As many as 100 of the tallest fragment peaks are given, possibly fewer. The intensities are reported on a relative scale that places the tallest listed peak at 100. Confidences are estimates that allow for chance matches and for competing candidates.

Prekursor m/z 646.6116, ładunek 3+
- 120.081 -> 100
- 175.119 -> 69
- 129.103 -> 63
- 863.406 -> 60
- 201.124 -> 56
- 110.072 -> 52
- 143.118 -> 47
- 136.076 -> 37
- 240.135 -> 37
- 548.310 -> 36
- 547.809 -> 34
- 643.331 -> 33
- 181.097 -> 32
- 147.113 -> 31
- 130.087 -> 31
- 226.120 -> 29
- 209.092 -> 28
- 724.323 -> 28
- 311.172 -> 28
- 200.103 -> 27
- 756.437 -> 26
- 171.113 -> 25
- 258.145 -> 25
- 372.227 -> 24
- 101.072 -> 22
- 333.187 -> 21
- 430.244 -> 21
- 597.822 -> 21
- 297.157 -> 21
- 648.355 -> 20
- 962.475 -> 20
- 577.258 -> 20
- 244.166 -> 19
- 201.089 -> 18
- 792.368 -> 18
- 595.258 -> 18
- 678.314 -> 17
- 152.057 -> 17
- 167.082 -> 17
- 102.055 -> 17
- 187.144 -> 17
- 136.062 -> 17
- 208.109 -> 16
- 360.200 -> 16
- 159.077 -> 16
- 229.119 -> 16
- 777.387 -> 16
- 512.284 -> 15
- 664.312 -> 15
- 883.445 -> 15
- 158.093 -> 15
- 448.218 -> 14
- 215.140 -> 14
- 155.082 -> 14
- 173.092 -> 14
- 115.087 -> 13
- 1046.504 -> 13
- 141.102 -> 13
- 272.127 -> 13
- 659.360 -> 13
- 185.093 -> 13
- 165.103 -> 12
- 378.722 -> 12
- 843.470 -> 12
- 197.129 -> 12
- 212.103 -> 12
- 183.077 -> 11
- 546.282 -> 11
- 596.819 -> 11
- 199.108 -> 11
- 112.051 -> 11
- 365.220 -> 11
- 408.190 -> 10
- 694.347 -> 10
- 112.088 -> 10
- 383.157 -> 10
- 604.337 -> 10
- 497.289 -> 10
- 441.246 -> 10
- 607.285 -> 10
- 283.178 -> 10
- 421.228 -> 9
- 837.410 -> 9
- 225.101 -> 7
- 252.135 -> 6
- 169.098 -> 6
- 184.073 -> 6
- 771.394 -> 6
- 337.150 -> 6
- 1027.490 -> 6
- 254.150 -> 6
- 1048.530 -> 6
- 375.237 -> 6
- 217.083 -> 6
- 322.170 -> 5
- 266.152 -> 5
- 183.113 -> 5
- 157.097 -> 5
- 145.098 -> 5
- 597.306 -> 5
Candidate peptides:
1. DLAS(+79.97)PDLPT(+79.97)PGAPWAGGR | 0.90
Mods: phosphorylation on S4 and phosphorylation on T9
Molecular formula: C79H122N22O31P2
Calculated monoisotopic mass: 1936.8122 Da
Matched intensity: 13%
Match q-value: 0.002
Order not shown by the fragments: D1-L2, A3-P10, G11-A12, A15-G17
Peak annotations:
112.09,R-NH3 immonium
158.09,y1-NH3
175.12,y1
201.12,a2
229.12,b2
322.17,y6++
360.20,y4
546.28,y5
643.33,y6
694.35,b7-H3PO4
771.39,y8
1048.53,y11-H3PO4

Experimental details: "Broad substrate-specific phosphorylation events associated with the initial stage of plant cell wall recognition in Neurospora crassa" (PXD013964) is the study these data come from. Sample source (organism): Neurospora crassa. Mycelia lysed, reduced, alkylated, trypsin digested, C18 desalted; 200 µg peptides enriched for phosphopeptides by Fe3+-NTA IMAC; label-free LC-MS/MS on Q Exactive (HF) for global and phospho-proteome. Recorded for this sample: strain: FGSC 2489; genotype: wild type; medium: Vogel's salts, pre-grown on 2% sucrose; treatment: glucomannodextrins; dose: 2 mM; time: 2 minute; extract: IMAC phosphopeptide enrichment. Proteins were digested with trypsin.